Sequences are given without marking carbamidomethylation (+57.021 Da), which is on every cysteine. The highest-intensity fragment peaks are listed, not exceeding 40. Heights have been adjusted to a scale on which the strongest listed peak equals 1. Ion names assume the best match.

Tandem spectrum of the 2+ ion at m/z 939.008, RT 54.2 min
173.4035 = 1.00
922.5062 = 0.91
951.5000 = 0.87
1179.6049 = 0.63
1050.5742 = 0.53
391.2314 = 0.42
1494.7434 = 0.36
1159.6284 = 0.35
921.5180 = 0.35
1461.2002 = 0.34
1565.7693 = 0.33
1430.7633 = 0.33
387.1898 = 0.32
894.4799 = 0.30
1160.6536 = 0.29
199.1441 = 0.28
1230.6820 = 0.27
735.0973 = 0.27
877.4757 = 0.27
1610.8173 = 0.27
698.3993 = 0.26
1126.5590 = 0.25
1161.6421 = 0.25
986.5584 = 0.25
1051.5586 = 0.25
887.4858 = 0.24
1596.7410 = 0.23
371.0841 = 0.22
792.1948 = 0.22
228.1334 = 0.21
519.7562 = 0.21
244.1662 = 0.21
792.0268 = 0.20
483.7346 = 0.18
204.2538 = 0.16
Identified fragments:
* 199.1441 = b2
* 244.1662 = y2
* 387.1898 = int. LASD
* 391.2314 = y3
* 698.3993 = b7
* 894.4799 = y8
* 951.5000 = y9
* 1050.5742 = y10
* 1179.6049 = y11
* 1494.7434 = y14
* 1565.7693 = y15
ID: VVLASDLEVGGVM(+15.99)TVFPK
Conf.: high, 99%
Alternative assignments: none found
Bond coverage: 9 of 17 | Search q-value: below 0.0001 | Taxon: Ferrimicrobium acidiphilum | Stretches of unproven order: S5-L7, G11-V15, P17-K18

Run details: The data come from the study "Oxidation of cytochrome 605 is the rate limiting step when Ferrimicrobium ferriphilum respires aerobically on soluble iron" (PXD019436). organism=Ferrimicrobium acidiphilum DSM 19497. The sample: strain: DSM 19497; material: cells. Protease for the digest: trypsin. Precursors were fragmented using HCD; instrument: Orbitrap Fusion.